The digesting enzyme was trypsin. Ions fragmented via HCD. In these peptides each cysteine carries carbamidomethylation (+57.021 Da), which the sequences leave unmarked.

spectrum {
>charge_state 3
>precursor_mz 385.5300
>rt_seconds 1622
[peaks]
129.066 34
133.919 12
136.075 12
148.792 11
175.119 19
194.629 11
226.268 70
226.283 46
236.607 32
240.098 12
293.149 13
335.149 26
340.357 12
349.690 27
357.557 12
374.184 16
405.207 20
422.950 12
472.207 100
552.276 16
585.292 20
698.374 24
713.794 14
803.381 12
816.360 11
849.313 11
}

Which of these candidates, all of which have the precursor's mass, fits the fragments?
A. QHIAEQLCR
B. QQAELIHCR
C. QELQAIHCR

Option B. Ion types: b and y; matched: 2 for A, 8 for B and 6 for C.

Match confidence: almost certain
Explained peaks: 175.119 y1, 335.149 y2, 472.207 y3, 236.607 y3²⁺, 585.292 y4, 293.149 y4²⁺, 698.374 y5, 349.690 y5²⁺, 405.207 y6-H2O²⁺, 240.098 b2-NH3, 552.276 b5-H2O